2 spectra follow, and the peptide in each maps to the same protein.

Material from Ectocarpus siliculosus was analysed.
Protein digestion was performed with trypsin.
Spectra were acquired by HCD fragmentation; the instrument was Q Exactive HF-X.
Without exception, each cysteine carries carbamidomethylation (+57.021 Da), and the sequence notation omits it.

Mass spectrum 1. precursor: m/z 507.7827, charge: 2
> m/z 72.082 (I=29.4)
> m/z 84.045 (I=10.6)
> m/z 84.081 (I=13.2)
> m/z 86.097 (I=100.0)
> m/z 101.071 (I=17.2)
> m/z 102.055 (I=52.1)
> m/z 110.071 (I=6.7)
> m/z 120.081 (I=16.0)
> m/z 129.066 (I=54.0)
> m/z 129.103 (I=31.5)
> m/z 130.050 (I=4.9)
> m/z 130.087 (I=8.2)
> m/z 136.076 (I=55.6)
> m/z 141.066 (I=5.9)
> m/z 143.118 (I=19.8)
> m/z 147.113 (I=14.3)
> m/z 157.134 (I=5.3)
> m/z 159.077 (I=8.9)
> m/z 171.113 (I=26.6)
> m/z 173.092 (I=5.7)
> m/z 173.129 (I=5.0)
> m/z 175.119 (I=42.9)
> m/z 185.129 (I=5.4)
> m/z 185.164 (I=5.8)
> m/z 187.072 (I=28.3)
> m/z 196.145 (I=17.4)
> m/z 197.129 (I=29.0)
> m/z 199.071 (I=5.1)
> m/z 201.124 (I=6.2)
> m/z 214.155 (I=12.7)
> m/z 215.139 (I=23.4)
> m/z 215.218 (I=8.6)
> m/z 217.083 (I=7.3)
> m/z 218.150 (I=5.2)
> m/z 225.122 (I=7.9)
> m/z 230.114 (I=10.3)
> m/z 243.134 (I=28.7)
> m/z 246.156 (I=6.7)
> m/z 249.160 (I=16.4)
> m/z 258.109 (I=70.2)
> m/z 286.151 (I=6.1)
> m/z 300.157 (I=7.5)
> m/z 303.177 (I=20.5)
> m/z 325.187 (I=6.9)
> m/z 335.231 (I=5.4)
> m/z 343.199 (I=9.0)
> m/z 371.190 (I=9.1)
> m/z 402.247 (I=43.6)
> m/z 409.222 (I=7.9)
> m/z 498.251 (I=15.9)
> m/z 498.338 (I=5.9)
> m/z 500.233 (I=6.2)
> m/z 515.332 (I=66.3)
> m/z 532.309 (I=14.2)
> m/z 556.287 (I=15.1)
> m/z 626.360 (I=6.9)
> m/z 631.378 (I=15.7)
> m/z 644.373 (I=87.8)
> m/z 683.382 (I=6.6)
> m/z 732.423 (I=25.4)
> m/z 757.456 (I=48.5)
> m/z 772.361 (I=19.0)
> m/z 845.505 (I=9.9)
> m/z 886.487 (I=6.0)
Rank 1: AGELEIVQR
Reliability: confident
What each peak is:
> m/z 72.082 (I=29.4) (immonium V)
> m/z 84.045 (I=10.6) (immonium E-H2O)
> m/z 84.081 (I=13.2) (unknown)
> m/z 86.097 (I=100.0) (immonium L/I)
> m/z 101.071 (I=17.2) (a2)
> m/z 102.055 (I=52.1) (immonium E)
> m/z 110.071 (I=6.7) (unknown)
> m/z 120.081 (I=16.0) (unknown)
> m/z 129.066 (I=54.0) (b2)
> m/z 129.103 (I=31.5) (unknown)
> m/z 130.050 (I=4.9) (unknown)
> m/z 130.087 (I=8.2) (unknown)
> m/z 136.076 (I=55.6) (unknown)
> m/z 141.066 (I=5.9) (unknown)
> m/z 143.118 (I=19.8) (unknown)
> m/z 147.113 (I=14.3) (unknown)
> m/z 157.134 (I=5.3) (unknown)
> m/z 159.077 (I=8.9) (GE-CO internal)
> m/z 171.113 (I=26.6) (unknown)
> m/z 173.092 (I=5.7) (unknown)
> m/z 173.129 (I=5.0) (unknown)
> m/z 175.119 (I=42.9) (y1)
> m/z 185.129 (I=5.4) (unknown)
> m/z 185.164 (I=5.8) (unknown)
> m/z 187.072 (I=28.3) (GE internal)
> m/z 196.145 (I=17.4) (unknown)
> m/z 197.129 (I=29.0) (unknown)
> m/z 199.071 (I=5.1) (unknown)
> m/z 201.124 (I=6.2) (unknown)
> m/z 214.155 (I=12.7) (unknown)
> m/z 215.139 (I=23.4) (EL-CO internal)
> m/z 215.218 (I=8.6) (unknown)
> m/z 217.083 (I=7.3) (unknown)
> m/z 218.150 (I=5.2) (unknown)
> m/z 225.122 (I=7.9) (EL-H2O internal)
> m/z 230.114 (I=10.3) (a3)
> m/z 243.134 (I=28.7) (EL internal)
> m/z 246.156 (I=6.7) (unknown)
> m/z 249.160 (I=16.4) (unknown)
> m/z 258.109 (I=70.2) (b3)
> m/z 286.151 (I=6.1) (y2-NH3)
> m/z 300.157 (I=7.5) (GEL internal)
> m/z 303.177 (I=20.5) (y2)
> m/z 325.187 (I=6.9) (unknown)
> m/z 335.231 (I=5.4) (unknown)
> m/z 343.199 (I=9.0) (a4)
> m/z 371.190 (I=9.1) (b4)
> m/z 402.247 (I=43.6) (y3)
> m/z 409.222 (I=7.9) (unknown)
> m/z 498.251 (I=15.9) (unknown)
> m/z 498.338 (I=5.9) (unknown)
> m/z 500.233 (I=6.2) (b5)
> m/z 515.332 (I=66.3) (y4)
> m/z 532.309 (I=14.2) (unknown)
> m/z 556.287 (I=15.1) (unknown)
> m/z 626.360 (I=6.9) (y5-H2O)
> m/z 631.378 (I=15.7) (unknown)
> m/z 644.373 (I=87.8) (y5)
> m/z 683.382 (I=6.6) (unknown)
> m/z 732.423 (I=25.4) (unknown)
> m/z 757.456 (I=48.5) (y6)
> m/z 772.361 (I=19.0) (unknown)
> m/z 845.505 (I=9.9) (unknown)
> m/z 886.487 (I=6.0) (unknown)
Another precursor seems to contribute: VAITVTAAAAK, charge 2, m/z 508.31; its peaks: y1 147.113, b2 171.113, y2 218.150, y6 532.309, y7 631.378, y8 732.423, y9 845.505

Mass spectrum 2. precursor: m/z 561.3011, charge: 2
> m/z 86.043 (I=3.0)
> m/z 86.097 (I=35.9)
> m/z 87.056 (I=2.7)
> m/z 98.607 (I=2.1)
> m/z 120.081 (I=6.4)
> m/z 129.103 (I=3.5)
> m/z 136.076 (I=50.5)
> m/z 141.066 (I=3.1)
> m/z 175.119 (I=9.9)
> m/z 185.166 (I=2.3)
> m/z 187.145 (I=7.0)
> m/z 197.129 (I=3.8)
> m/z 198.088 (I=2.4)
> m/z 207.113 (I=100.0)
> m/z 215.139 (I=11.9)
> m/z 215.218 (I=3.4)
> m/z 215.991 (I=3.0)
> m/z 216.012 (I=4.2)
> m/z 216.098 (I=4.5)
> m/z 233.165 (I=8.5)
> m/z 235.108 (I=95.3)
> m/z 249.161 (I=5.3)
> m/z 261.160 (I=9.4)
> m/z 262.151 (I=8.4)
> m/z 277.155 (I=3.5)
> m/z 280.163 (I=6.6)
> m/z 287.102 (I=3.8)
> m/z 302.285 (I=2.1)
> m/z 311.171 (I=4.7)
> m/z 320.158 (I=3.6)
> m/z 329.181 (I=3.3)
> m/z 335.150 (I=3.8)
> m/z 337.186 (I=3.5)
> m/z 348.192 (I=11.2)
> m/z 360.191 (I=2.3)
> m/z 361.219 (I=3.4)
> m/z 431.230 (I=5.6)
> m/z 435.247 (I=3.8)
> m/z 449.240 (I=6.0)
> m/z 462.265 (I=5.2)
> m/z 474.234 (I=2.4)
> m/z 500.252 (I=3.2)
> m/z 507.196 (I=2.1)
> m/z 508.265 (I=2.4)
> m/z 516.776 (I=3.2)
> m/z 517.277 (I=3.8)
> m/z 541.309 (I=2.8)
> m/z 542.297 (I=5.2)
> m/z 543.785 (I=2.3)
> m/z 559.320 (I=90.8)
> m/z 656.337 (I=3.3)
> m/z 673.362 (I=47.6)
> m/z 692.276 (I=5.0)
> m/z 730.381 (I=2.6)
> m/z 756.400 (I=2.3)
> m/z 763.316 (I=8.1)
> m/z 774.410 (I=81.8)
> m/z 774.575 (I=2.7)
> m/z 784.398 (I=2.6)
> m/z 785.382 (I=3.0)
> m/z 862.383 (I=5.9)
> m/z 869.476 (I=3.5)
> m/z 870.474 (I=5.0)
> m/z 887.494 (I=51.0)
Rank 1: AYLTNPTVSR
Reliability: confident
What each peak is:
> m/z 86.043 (I=3.0) (unknown)
> m/z 86.097 (I=35.9) (immonium L/I)
> m/z 87.056 (I=2.7) (immonium N)
> m/z 98.607 (I=2.1) (unknown)
> m/z 120.081 (I=6.4) (unknown)
> m/z 129.103 (I=3.5) (unknown)
> m/z 136.076 (I=50.5) (immonium Y)
> m/z 141.066 (I=3.1) (unknown)
> m/z 175.119 (I=9.9) (y1)
> m/z 185.166 (I=2.3) (unknown)
> m/z 187.145 (I=7.0) (LT-CO internal)
> m/z 197.129 (I=3.8) (LT-H2O internal)
> m/z 198.088 (I=2.4) (TN-H2O internal)
> m/z 207.113 (I=100.0) (a2)
> m/z 215.139 (I=11.9) (LT internal)
> m/z 215.218 (I=3.4) (unknown)
> m/z 215.991 (I=3.0) (unknown)
> m/z 216.012 (I=4.2) (unknown)
> m/z 216.098 (I=4.5) (TN internal)
> m/z 233.165 (I=8.5) (unknown)
> m/z 235.108 (I=95.3) (b2)
> m/z 249.161 (I=5.3) (YL-CO internal)
> m/z 261.160 (I=9.4) (unknown)
> m/z 262.151 (I=8.4) (y2)
> m/z 277.155 (I=3.5) (YL internal)
> m/z 280.163 (I=6.6) (y5 2+)
> m/z 287.102 (I=3.8) (unknown)
> m/z 302.285 (I=2.1) (unknown)
> m/z 311.171 (I=4.7) (LTN-H2O internal)
> m/z 320.158 (I=3.6) (unknown)
> m/z 329.181 (I=3.3) (LTN internal)
> m/z 335.150 (I=3.8) (unknown)
> m/z 337.186 (I=3.5) (y6 2+)
> m/z 348.192 (I=11.2) (b3)
> m/z 360.191 (I=2.3) (unknown)
> m/z 361.219 (I=3.4) (y3)
> m/z 431.230 (I=5.6) (b4-H2O)
> m/z 435.247 (I=3.8) (y8-H2O 2+)
> m/z 449.240 (I=6.0) (b4)
> m/z 462.265 (I=5.2) (y4)
> m/z 474.234 (I=2.4) (unknown)
> m/z 500.252 (I=3.2) (unknown)
> m/z 507.196 (I=2.1) (unknown)
> m/z 508.265 (I=2.4) (unknown)
> m/z 516.776 (I=3.2) (y9-H2O 2+)
> m/z 517.277 (I=3.8) (y9-H2O 2+ M+1)
> m/z 541.309 (I=2.8) (y5-H2O)
> m/z 542.297 (I=5.2) (y5-NH3)
> m/z 543.785 (I=2.3) (unknown)
> m/z 559.320 (I=90.8) (y5)
> m/z 656.337 (I=3.3) (y6-NH3)
> m/z 673.362 (I=47.6) (y6)
> m/z 692.276 (I=5.0) (unknown)
> m/z 730.381 (I=2.6) (unknown)
> m/z 756.400 (I=2.3) (y7-H2O)
> m/z 763.316 (I=8.1) (unknown)
> m/z 774.410 (I=81.8) (y7)
> m/z 774.575 (I=2.7) (unknown)
> m/z 784.398 (I=2.6) (unknown)
> m/z 785.382 (I=3.0) (unknown)
> m/z 862.383 (I=5.9) (unknown)
> m/z 869.476 (I=3.5) (y8-H2O)
> m/z 870.474 (I=5.0) (y8-NH3)
> m/z 887.494 (I=51.0) (y8)
Another precursor seems to contribute: LFVANAGDCR, charge 2, m/z 561.77; its peaks: b2 261.160, y2 335.150, y4 507.196, y6 692.276, y7 763.316, y8 862.383

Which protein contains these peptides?
ATP synthase O subunit, mitochondrial (Esi_0136_0068, D7FJT6).

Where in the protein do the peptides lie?
AGELEIVQR (144-152), AYLTNPTVSR (169-178).

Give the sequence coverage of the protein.
Of the 309 residues in the protein, the peptides cover 19, or 6%.